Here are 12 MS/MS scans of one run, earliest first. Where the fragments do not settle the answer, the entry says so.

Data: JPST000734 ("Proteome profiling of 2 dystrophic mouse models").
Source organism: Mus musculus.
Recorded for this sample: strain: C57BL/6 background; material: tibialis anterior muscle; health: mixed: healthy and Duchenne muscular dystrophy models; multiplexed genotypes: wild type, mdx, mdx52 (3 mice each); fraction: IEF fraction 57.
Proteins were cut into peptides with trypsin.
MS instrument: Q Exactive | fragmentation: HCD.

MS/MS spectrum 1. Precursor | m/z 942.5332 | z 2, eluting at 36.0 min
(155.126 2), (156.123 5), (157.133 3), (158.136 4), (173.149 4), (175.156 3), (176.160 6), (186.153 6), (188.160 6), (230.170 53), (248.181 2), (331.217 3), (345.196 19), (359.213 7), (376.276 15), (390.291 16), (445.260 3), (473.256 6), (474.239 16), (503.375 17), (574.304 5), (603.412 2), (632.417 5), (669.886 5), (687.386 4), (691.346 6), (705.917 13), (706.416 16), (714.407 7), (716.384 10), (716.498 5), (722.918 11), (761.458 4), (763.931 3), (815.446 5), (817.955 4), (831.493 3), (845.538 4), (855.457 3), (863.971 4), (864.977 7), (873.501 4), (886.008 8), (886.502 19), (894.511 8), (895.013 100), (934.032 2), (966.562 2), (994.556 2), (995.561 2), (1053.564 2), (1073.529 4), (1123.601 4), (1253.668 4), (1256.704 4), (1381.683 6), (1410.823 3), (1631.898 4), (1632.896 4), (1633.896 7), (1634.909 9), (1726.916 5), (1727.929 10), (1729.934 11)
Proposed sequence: no confident match

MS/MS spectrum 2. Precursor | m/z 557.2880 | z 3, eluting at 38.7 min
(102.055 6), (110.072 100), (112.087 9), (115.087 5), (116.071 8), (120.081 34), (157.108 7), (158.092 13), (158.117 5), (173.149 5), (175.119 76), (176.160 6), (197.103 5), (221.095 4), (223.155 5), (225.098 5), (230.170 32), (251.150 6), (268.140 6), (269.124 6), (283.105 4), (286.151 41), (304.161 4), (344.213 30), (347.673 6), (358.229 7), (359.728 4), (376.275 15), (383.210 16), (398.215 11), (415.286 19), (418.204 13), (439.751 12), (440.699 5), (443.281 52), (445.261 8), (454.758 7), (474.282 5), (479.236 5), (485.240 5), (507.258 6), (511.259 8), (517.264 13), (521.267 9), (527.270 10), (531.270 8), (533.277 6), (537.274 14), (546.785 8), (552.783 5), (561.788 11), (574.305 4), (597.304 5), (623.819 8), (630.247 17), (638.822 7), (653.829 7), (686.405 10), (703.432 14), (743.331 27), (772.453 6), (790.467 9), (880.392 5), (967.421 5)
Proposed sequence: [TMT6plex]-NVLFSHLD[Dehydrated]DNER
Confidence: 0.45
Next best: [TMT6plex]-NVLFSHLDD[Dehydrated]NER (prob. 0.45)
Marked peaks (best match):
immonium H	110.072
y1	175.119
b2	443.281
y2-18	286.151
immonium F	120.081
whole tag	230.170
b1	344.213
y6	743.331
a2	415.286
y5	630.247
b4	703.432
y1-17	158.092
y3	418.204
b4-17	686.405
immonium R-17	112.087
b5	790.467
y1-18	157.108
immonium E	102.055
internal HL	251.150
b5-18	772.453
internal SH-28	197.103
y8	967.421
y7	880.392
internal SH	225.098
internal HL-28	223.155
y7^2+	440.699
y2	304.161

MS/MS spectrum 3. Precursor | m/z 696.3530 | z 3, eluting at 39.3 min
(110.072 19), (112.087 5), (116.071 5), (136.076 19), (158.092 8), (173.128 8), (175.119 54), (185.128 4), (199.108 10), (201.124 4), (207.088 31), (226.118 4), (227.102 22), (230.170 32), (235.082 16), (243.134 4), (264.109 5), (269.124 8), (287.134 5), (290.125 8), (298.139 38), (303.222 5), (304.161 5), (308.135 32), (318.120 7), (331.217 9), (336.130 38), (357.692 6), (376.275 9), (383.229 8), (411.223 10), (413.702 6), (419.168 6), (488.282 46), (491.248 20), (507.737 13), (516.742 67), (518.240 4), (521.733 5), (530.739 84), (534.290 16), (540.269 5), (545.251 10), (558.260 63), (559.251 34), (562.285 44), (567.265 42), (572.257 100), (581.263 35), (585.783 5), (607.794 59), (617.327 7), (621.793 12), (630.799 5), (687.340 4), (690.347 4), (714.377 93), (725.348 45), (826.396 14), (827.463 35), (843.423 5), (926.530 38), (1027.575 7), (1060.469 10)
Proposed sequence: [TMT6plex]-TC[Carbamidomethyl]AYTN[Ammonia-loss]HTVLPEALER
Confidence: 0.75
Next best: other (prob. 0.25)
Marked peaks:
b8-18^2+	572.257
y6	714.377
b7^2+	530.739
y1	175.119
y4	488.282
b4	725.348
b3	562.285
internal TN[Ammonia-loss]H	336.130
internal PEA	298.139
y8	926.530
y7	827.463
b8^2+	581.263
whole tag	230.170
internal N[Ammonia-loss]H-28	207.088
internal PE	227.102
b2	491.248
immonium Y	136.076
immonium H	110.072
internal N[Ammonia-loss]H	235.082
a3	534.290
b5	826.396
b9-18^2+	621.793
internal PE-28	199.108
internal LPEA	411.223
b7	1060.469
b1	331.217
internal TV-28	173.128
y1-17	158.092
internal TN[Ammonia-loss]H-18	318.120
y5	617.327
y9	1027.575
y6^2+	357.692
internal PEALE	540.269
y2-17	287.134
y2	304.161
b7-18^2+	521.733
b9^2+	630.799
a1	303.222
immonium R-17	112.087
internal AL	185.128
internal TV	201.124
b10^2+	687.340
internal LE	243.134
precursor-18^3+	690.347

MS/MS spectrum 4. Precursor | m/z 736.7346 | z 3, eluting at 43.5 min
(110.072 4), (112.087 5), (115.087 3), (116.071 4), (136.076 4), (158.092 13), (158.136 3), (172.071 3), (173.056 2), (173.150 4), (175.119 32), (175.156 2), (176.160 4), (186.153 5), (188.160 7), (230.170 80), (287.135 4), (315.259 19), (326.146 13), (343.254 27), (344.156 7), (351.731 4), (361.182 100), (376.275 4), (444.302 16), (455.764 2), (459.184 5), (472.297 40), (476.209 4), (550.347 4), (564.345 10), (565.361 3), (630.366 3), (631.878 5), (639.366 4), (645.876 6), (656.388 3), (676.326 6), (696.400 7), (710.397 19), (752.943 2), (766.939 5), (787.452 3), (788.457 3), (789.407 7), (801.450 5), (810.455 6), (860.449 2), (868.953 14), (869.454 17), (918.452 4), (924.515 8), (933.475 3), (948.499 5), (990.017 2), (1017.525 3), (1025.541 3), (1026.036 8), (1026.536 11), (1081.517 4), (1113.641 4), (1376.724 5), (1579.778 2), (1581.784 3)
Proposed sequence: not identified

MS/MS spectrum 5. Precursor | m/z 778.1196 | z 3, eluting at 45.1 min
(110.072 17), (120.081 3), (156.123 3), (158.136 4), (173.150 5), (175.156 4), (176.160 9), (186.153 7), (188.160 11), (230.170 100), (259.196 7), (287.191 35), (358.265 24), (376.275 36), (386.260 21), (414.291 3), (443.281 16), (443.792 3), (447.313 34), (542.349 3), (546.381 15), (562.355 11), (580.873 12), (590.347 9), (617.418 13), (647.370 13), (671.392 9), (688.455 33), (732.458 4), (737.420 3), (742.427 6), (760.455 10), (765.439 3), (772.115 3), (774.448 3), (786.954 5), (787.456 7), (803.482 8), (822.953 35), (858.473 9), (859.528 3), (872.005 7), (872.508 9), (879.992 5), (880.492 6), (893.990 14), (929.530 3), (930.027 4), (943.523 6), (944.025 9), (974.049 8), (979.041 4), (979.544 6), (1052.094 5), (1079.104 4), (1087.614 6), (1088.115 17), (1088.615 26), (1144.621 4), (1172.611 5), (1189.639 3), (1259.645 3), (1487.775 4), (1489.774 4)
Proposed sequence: [TMT6plex]-GVGFGLVD[Dehydrated]SEK[TMT6plex]DAAVAK[TMT6plex]
Confidence: 0.60
Next best: [TMT6plex]-GVGFGLVDS[Dehydrated]EK[TMT6plex]DAAVAK[TMT6plex] (prob. 0.20); [TMT6plex]-GVGFGLVDSE[Dehydrated]K[TMT6plex]DAAVAK[TMT6plex] (prob. 0.10)
Marked peaks (best match):
whole tag	230.170
y1	376.275
b12^2+	822.953
b1	287.191
y2	447.313
y5	688.455
a2	358.265
b2	386.260
b3	443.281
y3	546.381
b14^2+	893.990
b5	647.370
y4	617.418
y7^2+	580.873
a4	562.355
b6	760.455
b13^2+	858.473
b15^2+ iso1	944.025
b4	590.347
y13^2+ iso1	872.508
y6	803.482
y15^2+	974.049
y13^2+	872.005
y11^2+ iso1	787.456
a1	259.196
b16^2+ iso1	979.544
b15^2+	943.523
y11^2+	786.954
b10	1172.611
b16^2+	979.041
a6	732.458
a10	1144.621
precursor-18^3+	772.115
b7	859.528
b11^2+	765.439
y10^2+	737.420
immonium F	120.081

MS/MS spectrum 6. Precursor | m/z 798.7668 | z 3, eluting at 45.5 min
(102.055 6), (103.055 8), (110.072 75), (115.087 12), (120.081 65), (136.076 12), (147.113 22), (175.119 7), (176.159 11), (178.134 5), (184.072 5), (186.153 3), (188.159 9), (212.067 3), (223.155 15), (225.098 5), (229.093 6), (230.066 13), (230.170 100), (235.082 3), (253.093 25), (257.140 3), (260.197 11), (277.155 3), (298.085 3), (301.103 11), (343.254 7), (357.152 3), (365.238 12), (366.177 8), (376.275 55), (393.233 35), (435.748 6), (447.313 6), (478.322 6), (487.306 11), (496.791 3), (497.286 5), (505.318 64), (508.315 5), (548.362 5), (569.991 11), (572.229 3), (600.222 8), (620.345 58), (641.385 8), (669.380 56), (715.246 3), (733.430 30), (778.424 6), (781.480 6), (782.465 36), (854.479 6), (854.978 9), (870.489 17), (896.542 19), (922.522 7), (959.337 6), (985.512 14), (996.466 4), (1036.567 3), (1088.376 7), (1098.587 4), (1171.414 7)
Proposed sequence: [TMT6plex]-YLYLRN[Deamidated]NQIDHIDEK[TMT6plex] selected as M+1
Confidence: 0.80
Next best: [TMT6plex]-YLYLRNN[Deamidated]QIDHIDEK[TMT6plex] selected as M+1 (prob. 0.05); [TMT6plex]-YLYLRNNQ[Deamidated]IDHIDEK[TMT6plex] selected as M+1 (prob. 0.05)
Marked peaks (best match):
whole tag	230.170
immonium H	110.072
y2	505.318
y3	620.345
b3	669.380
y1	376.275
b4	782.465
b1	393.233
y4	733.430
internal DH	253.093
y5	870.489
y6	985.512
immonium Y	136.076
a1	365.238
y2-18	487.306
internal IDH	366.177
a3	641.385
y5^2+	435.748
a2	478.322
immonium E	102.055
internal DH-28	225.098
b6-17	1036.567
internal LY	277.155

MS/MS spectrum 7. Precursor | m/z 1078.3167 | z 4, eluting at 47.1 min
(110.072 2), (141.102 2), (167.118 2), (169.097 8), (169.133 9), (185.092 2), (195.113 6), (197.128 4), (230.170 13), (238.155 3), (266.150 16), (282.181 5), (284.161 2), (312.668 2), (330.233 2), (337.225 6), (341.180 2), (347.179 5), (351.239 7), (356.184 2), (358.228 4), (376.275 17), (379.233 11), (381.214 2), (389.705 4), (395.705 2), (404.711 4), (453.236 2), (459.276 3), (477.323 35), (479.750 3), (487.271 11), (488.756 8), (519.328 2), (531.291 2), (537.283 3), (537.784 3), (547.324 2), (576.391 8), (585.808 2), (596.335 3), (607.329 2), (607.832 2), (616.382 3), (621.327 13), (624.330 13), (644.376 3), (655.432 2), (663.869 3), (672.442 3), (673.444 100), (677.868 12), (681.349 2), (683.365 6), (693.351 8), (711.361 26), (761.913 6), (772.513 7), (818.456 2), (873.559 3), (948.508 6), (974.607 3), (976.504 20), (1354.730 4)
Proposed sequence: [TMT6plex]-GAEHSPPAPPALPALMEEM[Oxidation]GK[TMT6plex]DTEASSSATTVPVTK[TMT6plex] selected as M+2
Confidence: 0.75
Next best: [TMT6plex]-GAEHSPPAPPALPALM[Oxidation]EEMGK[TMT6plex]DTEASSSATTVPVTK[TMT6plex] selected as M+2 (prob. 0.20)
Marked peaks (best match):
y4	673.444
y2	477.323
b5	711.361
b8	976.504
y1	376.275
internal PPA	266.150
b11^2+	621.327
b4	624.330
whole tag	230.170
b12^2+	677.868
b3	487.271
internal PPAL	379.233
internal VP-28	169.133
b5-18	693.351
b8^2+	488.756
y3	576.391
internal PA	169.097
y5	772.513
a5	683.365
internal PP	195.113
b14^2+	761.913
y4^2+	337.225
a8	948.508
internal PAL	282.181
b5-18^2+	347.179
b12	1354.730
b6^2+	404.711
internal VP	197.128
b2	358.228
a4	596.335
y6	873.559
b8-18^2+	479.750
b9^2+ iso1	537.784
a3	459.276
y7	974.607
b9^2+	537.283
b15^2+	818.456
internal SP	185.092
internal PAPPAL	547.324
b4^2+	312.668
b10^2+	585.808
b5^2+	356.184
internal PA-28	141.102
internal PP-28	167.118
internal PPAPPA	531.291
immonium H	110.072
y4-18	655.432
b7^2+	453.236
b6-18^2+	395.705
a2	330.233

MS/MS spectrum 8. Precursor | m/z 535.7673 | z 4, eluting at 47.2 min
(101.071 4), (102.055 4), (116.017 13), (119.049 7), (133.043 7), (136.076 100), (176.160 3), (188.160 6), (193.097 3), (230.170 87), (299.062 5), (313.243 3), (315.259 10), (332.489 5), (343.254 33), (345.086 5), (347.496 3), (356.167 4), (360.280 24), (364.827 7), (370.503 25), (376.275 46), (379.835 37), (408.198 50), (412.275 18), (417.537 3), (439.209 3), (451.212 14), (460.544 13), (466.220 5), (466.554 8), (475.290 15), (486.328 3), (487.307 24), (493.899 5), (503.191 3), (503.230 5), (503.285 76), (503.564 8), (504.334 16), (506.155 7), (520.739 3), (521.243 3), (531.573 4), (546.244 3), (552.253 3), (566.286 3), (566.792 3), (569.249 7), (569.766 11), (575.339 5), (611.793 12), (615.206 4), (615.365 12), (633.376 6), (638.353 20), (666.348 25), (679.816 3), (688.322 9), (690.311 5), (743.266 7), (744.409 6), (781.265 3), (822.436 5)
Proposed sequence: [TMT6plex]-LC[Carbamidomethyl]YVGYNIEQEQK[TMT6plex] with a calcium ion in place of two protons (+37.947 Da); the site is not settled
Confidence: 0.90
Next best: none
Marked peaks:
immonium Y	136.076
whole tag	230.170
b2	503.285
y1	376.275
b1	343.254
b3	666.348
y2-17	487.307
a3	638.353
y2	504.334
a2	475.290
y3-18	615.365
y7-17^2+	569.766
a1	315.259
y9^2+	688.322
immonium C(cam)	133.043
y3	633.376
y4-17	744.409
b5	822.436
immonium E	102.055
immonium Q	101.071

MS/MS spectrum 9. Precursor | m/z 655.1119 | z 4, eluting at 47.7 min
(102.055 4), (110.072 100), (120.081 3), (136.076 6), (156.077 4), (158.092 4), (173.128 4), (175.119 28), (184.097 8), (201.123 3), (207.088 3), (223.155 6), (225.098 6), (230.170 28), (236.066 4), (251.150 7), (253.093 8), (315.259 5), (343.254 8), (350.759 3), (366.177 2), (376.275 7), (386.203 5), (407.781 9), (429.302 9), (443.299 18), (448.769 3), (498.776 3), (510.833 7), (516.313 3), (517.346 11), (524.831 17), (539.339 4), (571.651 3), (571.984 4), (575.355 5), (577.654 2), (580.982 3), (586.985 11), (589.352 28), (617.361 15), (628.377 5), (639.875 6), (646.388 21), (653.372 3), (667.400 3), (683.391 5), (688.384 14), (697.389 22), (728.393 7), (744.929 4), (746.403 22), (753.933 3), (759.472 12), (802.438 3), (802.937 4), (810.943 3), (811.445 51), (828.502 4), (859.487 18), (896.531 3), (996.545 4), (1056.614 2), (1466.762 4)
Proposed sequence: [TMT6plex]-IK[TMT6plex]NAYEESLDHLETLK[Succinyl]R
Confidence: 0.90
Next best: none
Formula: C110[13C]8H191N27[15N]2O37
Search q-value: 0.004
Order not shown by the fragments: E7-S8, L15-K16
Marked peaks:
immonium H	110.072
b10^2+	811.445
y1	175.119
b6^2+	589.352
whole tag	230.170
y5	746.403
b8^2+	697.389
y6	859.487
b4^2+	443.299
b5^2+	524.831
y4	617.361
b8-18^2+	688.384
b11^3+	586.985
b3^2+	407.781
b1	343.254
internal DH	253.093
internal HL	251.150
y5-18	728.393
internal DH-28	225.098
internal HL-28	223.155
immonium Y	136.076
y2-17	386.203
a1	315.259
y1-17	158.092
b9-18^2+	744.929
y7	996.545
immonium E	102.055
b10-17^2+	802.937
internal SL-28	173.128
y7^2+	498.776
internal SL	201.123
b9^2+	753.933
b10-18^2+	802.438
y3	516.313
b2^2+	350.759
internal LDH	366.177

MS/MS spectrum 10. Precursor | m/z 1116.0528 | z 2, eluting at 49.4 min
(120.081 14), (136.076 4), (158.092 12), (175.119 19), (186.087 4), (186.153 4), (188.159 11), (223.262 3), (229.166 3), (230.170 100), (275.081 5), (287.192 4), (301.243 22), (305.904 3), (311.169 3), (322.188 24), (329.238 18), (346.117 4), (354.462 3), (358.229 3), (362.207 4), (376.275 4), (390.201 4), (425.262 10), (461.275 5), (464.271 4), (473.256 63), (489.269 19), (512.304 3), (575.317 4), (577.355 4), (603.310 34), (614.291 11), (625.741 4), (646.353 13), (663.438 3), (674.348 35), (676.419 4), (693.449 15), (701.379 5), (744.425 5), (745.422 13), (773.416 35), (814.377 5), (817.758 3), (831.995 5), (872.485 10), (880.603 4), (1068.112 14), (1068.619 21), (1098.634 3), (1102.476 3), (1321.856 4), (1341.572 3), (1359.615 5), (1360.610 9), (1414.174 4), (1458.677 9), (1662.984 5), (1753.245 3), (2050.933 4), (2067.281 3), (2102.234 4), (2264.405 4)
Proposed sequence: [TMT6plex]-VC[Carbamidomethyl]NAVVSGLSSGQEYQ[Deamidated]FR
Confidence: 0.98
Next best: none
Formula: C93[13C]4H152N25[15N]O32S
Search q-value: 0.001
Order not shown by the fragments: S7-L9, S10-E14, Y15-Q16
Marked peaks:
whole tag	230.170
b4	674.348
b5	773.416
b3	603.310
y2	322.188
a1	301.243
y1	175.119
b2	489.269
b1	329.238
immonium F	120.081
a4	646.353
a5	745.422
y1-17	158.092
y4	614.291
b6	872.485
y13	1458.677
a2	461.275
internal C[Carbamidomethyl]N	275.081
y12	1359.615
a3	575.317
internal C[Carbamidomethyl]NA	346.117
immonium Y	136.076
internal NA	186.087
y9	1102.476

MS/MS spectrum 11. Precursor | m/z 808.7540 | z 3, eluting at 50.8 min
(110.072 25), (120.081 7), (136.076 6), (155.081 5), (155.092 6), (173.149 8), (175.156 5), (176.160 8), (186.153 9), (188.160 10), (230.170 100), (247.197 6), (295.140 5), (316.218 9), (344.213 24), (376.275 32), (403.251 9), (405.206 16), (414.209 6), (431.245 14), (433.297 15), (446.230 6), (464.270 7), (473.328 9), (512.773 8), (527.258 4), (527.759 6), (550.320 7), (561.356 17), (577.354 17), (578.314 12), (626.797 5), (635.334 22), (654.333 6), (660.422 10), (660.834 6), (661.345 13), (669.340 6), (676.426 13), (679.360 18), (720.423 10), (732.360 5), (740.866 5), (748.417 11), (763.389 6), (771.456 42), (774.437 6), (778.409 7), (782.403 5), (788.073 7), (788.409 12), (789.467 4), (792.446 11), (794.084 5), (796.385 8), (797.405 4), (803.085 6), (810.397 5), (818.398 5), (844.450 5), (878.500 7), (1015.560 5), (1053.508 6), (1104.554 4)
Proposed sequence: [TMT6plex]-NSFTIPSQPGIPEEVGAGK[TMT6plex] with a calcium ion in place of two protons (+37.947 Da) (unlocalised)
Confidence: 0.90
Next best: none
Marked peaks:
whole tag	230.170
y6-18	771.456
y1	376.275
b1	344.213
b4	679.360
y4	561.356
y2	433.297
b2	431.245
b4-18	661.345
b3	578.314
b5	792.446
y5	660.422
a1	316.218
a2	403.251
immonium F	120.081
a3	550.320
y11^2+	660.834
y8	1053.508
b5-18	774.437
precursor-17^3+	803.085
y6	789.467
y8^2+	527.258

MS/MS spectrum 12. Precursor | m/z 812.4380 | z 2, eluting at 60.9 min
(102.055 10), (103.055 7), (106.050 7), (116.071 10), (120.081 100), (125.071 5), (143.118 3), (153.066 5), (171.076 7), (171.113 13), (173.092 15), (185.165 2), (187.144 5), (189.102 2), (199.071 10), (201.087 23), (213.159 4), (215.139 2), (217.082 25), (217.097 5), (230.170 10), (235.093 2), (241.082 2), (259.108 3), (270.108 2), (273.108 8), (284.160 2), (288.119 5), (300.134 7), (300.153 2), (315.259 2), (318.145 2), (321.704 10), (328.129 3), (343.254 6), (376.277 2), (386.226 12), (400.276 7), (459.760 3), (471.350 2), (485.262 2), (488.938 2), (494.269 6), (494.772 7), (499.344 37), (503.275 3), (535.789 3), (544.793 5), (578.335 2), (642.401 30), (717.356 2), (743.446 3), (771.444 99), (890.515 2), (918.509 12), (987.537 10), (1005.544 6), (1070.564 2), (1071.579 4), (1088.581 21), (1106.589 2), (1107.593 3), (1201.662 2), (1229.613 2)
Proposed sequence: [TMT6plex]-IGVE[Methyl]EFSTLVAES
Confidence: 0.90
Next best: none
Formula: C70[13C]4H119N14[15N]O25
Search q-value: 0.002
Order not shown by the fragments: L9-A11
Marked peaks:
immonium F	120.081
b5	771.444
b3	499.344
b4	642.401
y2-18	217.082
internal AE	201.087
b8-18	1088.581
internal AE-28	173.092
internal VA	171.113
b6	918.509
whole tag	230.170
b7-18	987.537
immonium E	102.055
internal E[Methyl]E	273.108
y1	106.050
b2	400.276
b1	343.254
b7	1005.544
y3-18	288.119
internal TL-28	187.144
internal LV	213.159
a5	743.446
internal VA-28	143.118
y2	235.093
a3	471.350
b9-18	1201.662
internal GVE[Methyl]	300.153
internal TL	215.139
internal LV-28	185.165
a1	315.259
a6	890.515
b8	1106.589